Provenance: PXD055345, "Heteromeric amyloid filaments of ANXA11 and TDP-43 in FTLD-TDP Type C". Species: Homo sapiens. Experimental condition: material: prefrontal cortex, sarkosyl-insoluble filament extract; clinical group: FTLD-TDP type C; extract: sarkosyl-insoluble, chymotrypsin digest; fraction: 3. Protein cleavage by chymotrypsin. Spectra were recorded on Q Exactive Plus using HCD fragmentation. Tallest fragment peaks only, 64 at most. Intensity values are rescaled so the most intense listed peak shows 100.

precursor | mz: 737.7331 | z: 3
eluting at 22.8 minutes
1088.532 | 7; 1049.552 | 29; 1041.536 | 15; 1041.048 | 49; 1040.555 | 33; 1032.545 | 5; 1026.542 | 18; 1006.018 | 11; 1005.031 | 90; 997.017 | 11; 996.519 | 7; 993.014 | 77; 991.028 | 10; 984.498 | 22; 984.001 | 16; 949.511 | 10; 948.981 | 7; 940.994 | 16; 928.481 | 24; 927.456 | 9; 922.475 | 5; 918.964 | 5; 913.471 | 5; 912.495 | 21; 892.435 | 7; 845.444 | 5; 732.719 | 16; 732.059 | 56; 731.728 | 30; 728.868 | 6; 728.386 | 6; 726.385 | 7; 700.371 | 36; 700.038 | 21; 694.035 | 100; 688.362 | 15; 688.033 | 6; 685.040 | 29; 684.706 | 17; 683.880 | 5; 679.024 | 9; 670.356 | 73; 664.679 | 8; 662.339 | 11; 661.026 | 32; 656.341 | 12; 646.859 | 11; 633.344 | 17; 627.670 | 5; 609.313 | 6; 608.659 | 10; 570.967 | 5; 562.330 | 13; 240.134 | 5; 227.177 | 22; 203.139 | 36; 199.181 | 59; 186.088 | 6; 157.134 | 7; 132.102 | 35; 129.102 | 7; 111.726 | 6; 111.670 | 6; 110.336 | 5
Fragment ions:
- 132.102: y(1)
- 186.088: internal-GQ
- 199.181: a(2)
- 203.139: y(2)
- 227.177: b(2)
- 562.330: b(10) 2+
- 662.339: y(18) 3+
- 683.880: b(12) 2+
- 700.038: y(19) 3+
- 700.371: y(19) 3+ 13C
- 726.385: internal-PKQDRT
- 731.728: p-H2O 3+
- 732.059: p-NH3 3+
- 845.444: y(8)
- 912.495: b(16) 2+
- 928.481: y(17) 2+
- 940.994: b(17) 2+
- 984.001: y(18)-H2O 2+
- 984.498: y(18)-NH3 2+
- 993.014: y(18) 2+
- 996.519: b(18)-NH3 2+
- 997.017: b(18)-NH3 2+ 13C
- 1005.031: b(18) 2+
- 1040.555: b(19) 2+
- 1041.048: y(19)-NH3 2+
- 1049.552: y(19) 2+
- 1088.532: y(10)
Putative peptide: ILESNRKGPKQDRTAEGQAL
Confidence in the match: highly likely, 90%
PTMs: none | Molecular formula: C92H159N31O32 | Precursor error: +0.3 ppm | Explained intensity: 58% | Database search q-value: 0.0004 | Protein's organism: Homo sapiens | Residues whose order the peaks leave open: S4-K10, Q11-D12, R13-E16